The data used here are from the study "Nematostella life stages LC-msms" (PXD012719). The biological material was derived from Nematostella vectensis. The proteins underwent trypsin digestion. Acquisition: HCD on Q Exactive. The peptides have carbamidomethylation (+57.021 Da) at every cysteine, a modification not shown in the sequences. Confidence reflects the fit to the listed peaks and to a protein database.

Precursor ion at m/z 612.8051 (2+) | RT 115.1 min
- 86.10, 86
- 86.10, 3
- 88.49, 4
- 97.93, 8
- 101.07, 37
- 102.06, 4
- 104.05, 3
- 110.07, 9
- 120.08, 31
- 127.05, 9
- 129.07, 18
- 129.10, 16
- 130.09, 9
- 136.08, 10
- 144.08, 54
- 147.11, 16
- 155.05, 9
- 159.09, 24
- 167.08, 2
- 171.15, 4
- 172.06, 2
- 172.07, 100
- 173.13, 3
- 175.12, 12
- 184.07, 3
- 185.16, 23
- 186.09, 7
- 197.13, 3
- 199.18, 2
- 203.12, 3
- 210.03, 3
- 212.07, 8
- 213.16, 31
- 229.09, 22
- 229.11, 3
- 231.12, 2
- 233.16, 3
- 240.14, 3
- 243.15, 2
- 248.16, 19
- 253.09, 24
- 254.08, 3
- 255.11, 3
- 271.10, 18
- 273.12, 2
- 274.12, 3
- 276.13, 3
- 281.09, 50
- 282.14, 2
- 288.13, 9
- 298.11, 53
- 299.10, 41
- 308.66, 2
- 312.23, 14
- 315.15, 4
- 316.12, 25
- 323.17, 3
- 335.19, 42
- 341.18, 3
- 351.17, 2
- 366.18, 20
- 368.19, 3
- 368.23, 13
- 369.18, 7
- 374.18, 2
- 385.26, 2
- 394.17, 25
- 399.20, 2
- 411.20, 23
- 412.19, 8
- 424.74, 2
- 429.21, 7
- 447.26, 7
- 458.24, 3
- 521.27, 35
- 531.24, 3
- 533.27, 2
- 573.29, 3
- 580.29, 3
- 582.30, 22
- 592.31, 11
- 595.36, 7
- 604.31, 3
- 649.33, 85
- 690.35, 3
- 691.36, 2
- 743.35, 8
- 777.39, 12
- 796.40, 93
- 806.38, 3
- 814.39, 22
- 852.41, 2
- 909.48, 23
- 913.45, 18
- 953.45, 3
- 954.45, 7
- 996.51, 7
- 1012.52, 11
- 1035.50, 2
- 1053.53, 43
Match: (carb)-QGSLFGAWSTK [85%]
Modified residues: carbamylation on the N-terminus; Chemical formula: C55H81N15O17; Calculated monoisotopic mass: 1223.5935 Da; Intensity explained: 64%; Cleavages seen: 10 of 10; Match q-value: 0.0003; Species: Nematostella vectensis; Order taken from the database: none
Ions assigned: y1 = 147.11, y2 = 248.16, y3 = 335.19, y4 = 521.27, y5 = 592.31, y6 = 649.33, y7 = 796.40, y8 = 909.48, y10 = 1053.53, b1 = 172.07, b2 = 229.09, b3 = 316.12, b4 = 429.21, y1-H2O = 129.10, y1-NH3 = 130.09, b2-NH3 = 212.07, b3-H2O = 298.11, b3-NH3 = 299.10, b4-H2O = 411.20, a1 = 144.08, a3 = 288.13, GA internal = 129.07, WS internal = 274.12, FGA internal = 276.13, GAW internal = 315.15, imm L/I = 86.10, imm Q = 101.07, imm F = 120.08, imm W = 159.09